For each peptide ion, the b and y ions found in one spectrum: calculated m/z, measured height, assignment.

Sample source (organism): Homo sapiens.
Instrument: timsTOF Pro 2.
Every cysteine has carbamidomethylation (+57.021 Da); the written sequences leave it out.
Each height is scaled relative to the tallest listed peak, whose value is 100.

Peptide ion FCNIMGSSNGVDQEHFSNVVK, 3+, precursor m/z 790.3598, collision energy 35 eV
peak 246.181 26 = y2
peak 308.106 67 = b2
peak 422.149 17 = b3
peak 459.293 9 = y4
peak 535.233 52 = b4
peak 546.325 28 = y5
peak 601.794 34 = y10^2
peak 666.274 62 = b5
peak 679.839 29 = y12^2
peak 693.393 26 = y6
peak 723.295 4 = b6
peak 736.860 37 = y13^2
peak 780.376 33 = y14^2
peak 810.327 11 = b7
peak 823.892 49 = y15^2
peak 830.452 28 = y7
peak 852.403 69 = y16^2
peak 917.923 100 = y17^2
peak 959.495 40 = y8
peak 974.465 17 = y18^2
peak 1011.402 11 = b9
peak 1012.915 34 = b18^2
peak 1031.487 80 = y19^2
peak 1062.449 31 = b19^2
peak 1087.553 38 = y9
peak 1111.502 36 = y20^2
peak 1111.983 34 = b20^2
peak 1202.580 29 = y10
peak 1358.670 25 = y12

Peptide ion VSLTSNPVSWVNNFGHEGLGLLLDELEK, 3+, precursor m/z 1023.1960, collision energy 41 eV
peak 401.239 63 = b4
peak 488.271 32 = b5
peak 518.282 100 = y4
peak 602.314 87 = b6
peak 633.309 57 = y5
peak 798.436 40 = b8
peak 885.468 43 = b9
peak 934.950 65 = b17^2
peak 949.486 54 = y17^2
peak 972.561 31 = y8
peak 999.021 35 = y18^2
peak 1071.547 44 = b10
peak 1092.060 76 = y19^2
peak 1135.576 51 = y20^2
peak 1199.688 9 = y11
peak 1233.637 78 = y22^2
peak 1334.174 42 = y24^2
peak 1340.174 7 = b25^2
peak 1384.698 63 = y25^2
peak 1398.701 36 = b13
peak 1461.238 87 = b27^2

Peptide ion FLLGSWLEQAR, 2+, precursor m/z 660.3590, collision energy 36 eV
peak 261.160 39 = b2
peak 374.215 69 = y3
peak 374.244 25 = b3
peak 431.265 18 = b4
peak 503.257 60 = y4
peak 518.297 29 = b5
peak 616.341 59 = y5
peak 704.377 16 = b6
peak 802.421 100 = y6
peak 889.453 60 = y7
peak 946.474 94 = y8
peak 946.503 6 = b8
peak 1059.558 85 = y9
peak 1074.562 16 = b9
peak 1172.642 33 = y10

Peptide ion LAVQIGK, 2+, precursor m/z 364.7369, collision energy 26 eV
peak 185.128 8 = b2
peak 204.134 73 = y2
peak 317.218 64 = y3
peak 412.255 67 = b4
peak 445.277 73 = y4
peak 544.345 100 = y5
peak 615.382 75 = y6

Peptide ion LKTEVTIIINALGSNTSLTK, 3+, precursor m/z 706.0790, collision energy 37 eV
peak 248.160 20 = y2
peak 343.234 18 = b3
peak 393.242 22 = b7^2
peak 448.277 12 = y4
peak 449.784 18 = b8^2
peak 460.756 13 = y9^2
peak 472.277 11 = b4
peak 496.275 15 = y10^2
peak 506.326 20 = b9^2
peak 549.324 10 = y5
peak 563.348 25 = b10^2
peak 571.345 20 = b5
peak 598.866 38 = b11^2
peak 663.367 16 = y6
peak 666.380 18 = y13^2
peak 672.393 7 = b6
peak 750.399 51 = y7
peak 773.446 7 = y15^2
peak 784.456 11 = b15^2
peak 785.477 41 = b7
peak 807.421 100 = y8
peak 898.561 50 = b8
peak 920.505 51 = y9
peak 991.542 24 = y10
peak 1011.645 17 = b9
peak 1105.585 21 = y11
peak 1125.688 11 = b10
peak 1196.725 11 = b11
peak 1218.669 26 = y12

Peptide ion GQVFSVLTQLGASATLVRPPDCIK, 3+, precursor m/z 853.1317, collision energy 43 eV
peak 285.156 36 = b3
peak 420.228 34 = y3
peak 432.224 38 = b4
peak 443.234 61 = y7^2
peak 519.256 9 = b5
peak 549.310 29 = y9^2
peak 599.834 50 = y10^2
peak 618.325 24 = b6
peak 678.869 39 = y12^2
peak 714.387 73 = y13^2
peak 729.360 42 = y6
peak 731.409 34 = b7
peak 742.898 70 = y14^2
peak 799.440 71 = y15^2
peak 832.456 17 = b8
peak 863.469 34 = y16^2
peak 885.461 22 = y7
peak 913.993 54 = y17^2
peak 915.018 24 = b18^2
peak 960.515 21 = b9
peak 963.544 31 = b19^2
peak 970.535 100 = y18^2
peak 1020.070 45 = y19^2
peak 1063.586 92 = y20^2
peak 1097.614 22 = y9
peak 1130.620 27 = b11
peak 1137.120 35 = y21^2
peak 1186.654 38 = y22^2
peak 1198.661 43 = y10
peak 1201.658 31 = b12
peak 1269.698 17 = y11
peak 1356.730 20 = y12
peak 1484.789 23 = y14